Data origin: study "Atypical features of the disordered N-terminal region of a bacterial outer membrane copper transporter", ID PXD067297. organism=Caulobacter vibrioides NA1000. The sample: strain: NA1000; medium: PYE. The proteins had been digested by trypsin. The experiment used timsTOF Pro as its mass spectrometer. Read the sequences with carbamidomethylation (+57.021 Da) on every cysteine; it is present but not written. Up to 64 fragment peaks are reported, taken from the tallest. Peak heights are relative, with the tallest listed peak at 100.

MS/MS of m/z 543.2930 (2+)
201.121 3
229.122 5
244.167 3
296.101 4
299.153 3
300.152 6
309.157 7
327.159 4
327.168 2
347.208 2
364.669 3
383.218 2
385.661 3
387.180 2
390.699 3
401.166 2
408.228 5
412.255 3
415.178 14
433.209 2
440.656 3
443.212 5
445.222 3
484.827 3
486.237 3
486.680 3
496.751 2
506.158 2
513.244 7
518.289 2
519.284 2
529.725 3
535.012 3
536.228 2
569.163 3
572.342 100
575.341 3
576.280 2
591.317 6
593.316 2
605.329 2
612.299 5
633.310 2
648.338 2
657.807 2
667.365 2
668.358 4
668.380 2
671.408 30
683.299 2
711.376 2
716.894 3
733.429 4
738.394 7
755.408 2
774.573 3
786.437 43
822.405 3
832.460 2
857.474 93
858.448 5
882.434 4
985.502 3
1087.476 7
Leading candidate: DLADVPQTVK, 90%
Formula: C47H80N12O17
Mass error: -4.6 ppm
Explained intensity: 64%
Bonds covered: 4 of 9
Protein match: Lon protease (lon, B8GX12)
Species: Caulobacter vibrioides
Precursor neutral mass: 1084.571 Da
Order not fixed by the main ion series: D1-L2, P6-K10
Fragment assignments:
201.121 3 a2
229.122 5 b2
244.167 3 ?
296.101 4 ?
299.153 3 ?
300.152 6 b3
309.157 7 PQT-H2O internal
327.159 4 ?
327.168 2 PQT internal
347.208 2 ?
364.669 3 ?
383.218 2 ?
385.661 3 ?
387.180 2 ?
390.699 3 ?
401.166 2 ?
408.228 5 ?
412.255 3 ?
415.178 14 b4
433.209 2 ?
440.656 3 ?
443.212 5 ?
445.222 3 ?
484.827 3 ?
486.237 3 ?
486.680 3 ?
496.751 2 ?
506.158 2 ?
513.244 7 ?
518.289 2 ?
519.284 2 ?
529.725 3 ?
535.012 3 ?
536.228 2 ?
569.163 3 ?
572.342 100 y5
575.341 3 ?
576.280 2 ?
591.317 6 ?
593.316 2 ?
605.329 2 ?
612.299 5 ?
633.310 2 ?
648.338 2 ?
657.807 2 ?
667.365 2 ?
668.358 4 ?
668.380 2 ?
671.408 30 y6
683.299 2 ?
711.376 2 ?
716.894 3 ?
733.429 4 ?
738.394 7 ?
755.408 2 ?
774.573 3 ?
786.437 43 y7
822.405 3 b8-H2O
832.460 2 ?
857.474 93 y8
858.448 5 ?
882.434 4 ?
985.502 3 ?
1087.476 7 ?